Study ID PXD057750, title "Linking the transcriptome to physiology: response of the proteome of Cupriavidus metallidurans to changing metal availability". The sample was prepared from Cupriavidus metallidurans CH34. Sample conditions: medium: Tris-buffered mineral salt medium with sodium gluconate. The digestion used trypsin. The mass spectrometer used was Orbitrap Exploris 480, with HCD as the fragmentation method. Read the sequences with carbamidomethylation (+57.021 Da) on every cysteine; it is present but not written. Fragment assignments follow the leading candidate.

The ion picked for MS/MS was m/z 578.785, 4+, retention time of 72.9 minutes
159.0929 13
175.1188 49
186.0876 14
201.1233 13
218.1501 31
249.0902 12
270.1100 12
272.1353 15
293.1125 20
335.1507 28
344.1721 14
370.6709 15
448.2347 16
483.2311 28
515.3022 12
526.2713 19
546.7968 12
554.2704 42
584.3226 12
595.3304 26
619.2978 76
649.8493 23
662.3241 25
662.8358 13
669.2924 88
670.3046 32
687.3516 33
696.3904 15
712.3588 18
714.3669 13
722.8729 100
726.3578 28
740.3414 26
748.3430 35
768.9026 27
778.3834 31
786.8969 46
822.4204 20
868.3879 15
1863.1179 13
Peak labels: {"y(1)+": 175.1188, "y(2)+": 335.1507, "y(3)+": 448.2347, "y(5)+": 619.2978, "y(6)+": 748.3430, "y(11)++": 687.3516, "y(12)++": 722.8729, "y(13)++": 786.8969, "y(14)++": 822.4204, "b(2)+": 272.1353, "b(4)+": 483.2311, "b(5)+": 554.2704, "b(6)+": 669.2924, "b(7)+": 740.3414, "b(7)++": 370.6709, "b(8)+": 868.3879, "b(12)++": 662.3241, "b(13)++": 726.3578, "y(12)-NH3++": 714.3669, "y(13)-NH3++": 778.3834, "a(5)+": 526.2713, "internal NA": 186.0876}
Rank 1: DRPNADAQAIRDQLEGNLCR
Probability correct: 99%
Not ruled out: n/a
Monoisotopic mass: 2311.1087 Da | Matched intensity: 70% | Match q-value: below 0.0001 | From protein: Carbon monoxide dehydrogenase, 2Fe-2S iron-sulfur small subunit (coxS, Q1LRH5) | Residues: 126-145